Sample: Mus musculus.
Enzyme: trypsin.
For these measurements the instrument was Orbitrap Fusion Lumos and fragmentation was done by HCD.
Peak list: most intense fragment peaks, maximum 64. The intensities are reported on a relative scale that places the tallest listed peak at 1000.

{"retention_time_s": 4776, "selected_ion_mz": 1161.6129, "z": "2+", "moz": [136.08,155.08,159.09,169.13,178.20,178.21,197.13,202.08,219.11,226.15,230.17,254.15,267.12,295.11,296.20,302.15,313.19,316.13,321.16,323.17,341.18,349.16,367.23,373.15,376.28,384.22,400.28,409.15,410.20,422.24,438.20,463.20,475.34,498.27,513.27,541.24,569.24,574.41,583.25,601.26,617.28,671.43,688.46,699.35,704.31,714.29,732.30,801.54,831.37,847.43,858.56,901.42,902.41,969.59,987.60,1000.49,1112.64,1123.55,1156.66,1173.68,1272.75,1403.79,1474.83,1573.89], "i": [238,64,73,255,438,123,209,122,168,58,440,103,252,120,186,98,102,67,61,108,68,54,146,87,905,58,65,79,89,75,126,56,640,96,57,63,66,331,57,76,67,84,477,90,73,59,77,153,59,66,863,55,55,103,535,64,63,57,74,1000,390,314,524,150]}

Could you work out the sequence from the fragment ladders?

The precursor has m/z 1161.6129 and charge 2+, which gives a neutral mass of 2321.211 Da.

y ladder (C-terminus first), start = water + proton (19.018):
y1 376.28: +357.26 = K(+229.16)
y2 475.34: +99.06 = V
y3 574.41: +99.07 = V
y4 688.46: +114.05 = N
y5 801.54: +113.08 = L/I
y6 858.56: +57.02 = G
y7 987.60: +129.04 = E
y8 1173.68: +186.08 = W
y9 1272.75: +99.07 = V
y10 1403.79: +131.04 = M
y11 1474.83: +71.04 = A
y12 1573.89: +99.06 = V
Delta mass, final y ion to intact peptide (MH+): 748.33 = residues not identified by this step

For the b series, read from the N-terminus and start from a proton (1.007):
b2 295.11: +294.10 = a gap that could be F + M(+15.99), or M + Y
b3 409.15: +114.04 = N

Across the two ladders, b 409.15 to the complement of y 1573.89: 340.19 = residues not identified by this step

These singly charged ions give only part of the sequence: [294.10]N[340.19]VAMVWEGLNVVK(+229.16). Each L may be isoleucine.

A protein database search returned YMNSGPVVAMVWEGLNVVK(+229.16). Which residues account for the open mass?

YM accounts for the 294.10 gap (calc. 294.104).
SGPV accounts for the 340.19 gap (calc. 340.175).
Whole peptide: calculated 2321.211 Da, measured 2321.211.

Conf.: 99%
Peak labels: 136.08 immonium Y, 155.08 int. GP, 159.09 immonium W, 169.13 int. PV-CO, 197.13 int. PV, 202.08 int. NS, 230.17 intact tag, 254.15 int. GPV, 267.12 a2+, 295.11 b2+, 296.20 int. PVV, 302.15 int. VAM, 313.19 int. NVV, 316.13 int. WE, 341.18 int. SGPV, 367.23 int. PVVA, 373.15 int. WEG, 376.28 y1+, 384.22 int. GLNV, 409.15 b3+, 475.34 y2+, 498.27 int. PVVAM, 574.41 y3+, 671.43 y4-NH3+, 688.46 y4+, 732.30 b7-NH3+, 801.54 y5+, 831.37 b8-NH3+, 858.56 y6+, 901.42 b9-H2O+, 902.41 b9-NH3+, 969.59 y7-H2O+, 987.60 y7+, 1156.66 y8-NH3+, 1173.68 y8+, 1272.75 y9+, 1403.79 y10+, 1474.83 y11+, 1573.89 y12+